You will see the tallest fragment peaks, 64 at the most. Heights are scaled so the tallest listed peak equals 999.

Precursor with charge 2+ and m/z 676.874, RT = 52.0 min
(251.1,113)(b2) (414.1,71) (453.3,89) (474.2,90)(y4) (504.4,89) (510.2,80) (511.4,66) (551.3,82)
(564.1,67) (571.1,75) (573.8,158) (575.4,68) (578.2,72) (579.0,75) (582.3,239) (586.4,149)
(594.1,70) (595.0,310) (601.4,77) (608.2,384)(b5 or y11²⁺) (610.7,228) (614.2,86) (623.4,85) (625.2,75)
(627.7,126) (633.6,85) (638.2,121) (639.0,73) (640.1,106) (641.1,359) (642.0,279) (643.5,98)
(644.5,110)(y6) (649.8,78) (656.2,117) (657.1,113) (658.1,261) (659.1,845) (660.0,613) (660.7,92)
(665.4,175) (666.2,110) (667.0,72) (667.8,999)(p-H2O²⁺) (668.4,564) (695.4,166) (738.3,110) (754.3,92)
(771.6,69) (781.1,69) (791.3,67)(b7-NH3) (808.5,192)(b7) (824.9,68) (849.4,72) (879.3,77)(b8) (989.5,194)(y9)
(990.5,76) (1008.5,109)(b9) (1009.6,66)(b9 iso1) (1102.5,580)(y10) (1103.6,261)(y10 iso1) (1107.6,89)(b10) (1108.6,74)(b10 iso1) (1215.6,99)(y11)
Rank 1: HLLDETVAEVVK
Confidence: confident
Modified residues: none | Formula: C60H101N15O20 | Calculated mass: 1351.7347 Da | Explained intensity: 32% | Bonds covered: 8 of 11 | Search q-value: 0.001 | Order not fixed by the main ion series: D4-T6, V11-K12

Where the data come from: The digest was prepared with trypsin. Fragmentation technique: CID. Low-resolution MS/MS; allow 0.5 m/z on fragment masses.